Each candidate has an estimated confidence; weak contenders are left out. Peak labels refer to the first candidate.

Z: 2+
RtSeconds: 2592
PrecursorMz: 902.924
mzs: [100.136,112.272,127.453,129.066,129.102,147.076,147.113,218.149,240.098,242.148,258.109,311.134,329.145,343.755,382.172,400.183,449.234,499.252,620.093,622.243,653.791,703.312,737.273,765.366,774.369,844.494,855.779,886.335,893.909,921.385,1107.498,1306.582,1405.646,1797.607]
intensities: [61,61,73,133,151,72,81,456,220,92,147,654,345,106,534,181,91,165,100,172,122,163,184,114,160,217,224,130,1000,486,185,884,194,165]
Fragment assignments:
- 147.11: y1
- 218.15: y2
- 622.24: y5
- 737.27: y6
- 1107.50: y9
- 1306.58: y11
- 653.79: y11²⁺
- 1405.65: y12
- 774.37: y14²⁺
- 258.11: b2
- 329.15: b3
- 400.18: b4
- 499.25: b5
- 129.10: y1-H2O
- 765.37: y14-H2O²⁺
- 240.10: b2-H2O
- 311.13: b3-H2O
- 382.17: b4-H2O
- 893.91: prec-H2O²⁺
- 242.15: int AAV
Suggested sequence: EQAAVAQEIKDEC(cam)DAK (confident, 99%)
Modifications: carbamidomethylation on C13 | Chemical formula: C73H121N21O30S | Monoisotopic mass: 1803.8309 Da | Share of listed intensity explained: 74% | Protein's organism: Drosophila melanogaster | Measured neutral mass: 1803.833 Da | Order not shown by the fragments: E1-Q2, A6-Q7, E8-K10, E12-D14

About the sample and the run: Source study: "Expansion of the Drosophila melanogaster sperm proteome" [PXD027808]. The sample analysed here came from Drosophila melanogaster. Sample details: strain: w1118; material: sperm from seminal vesicles; time: 7 days old; medium: cornmeal medium. Digestion protease: trypsin. Data acquired on Q Exactive.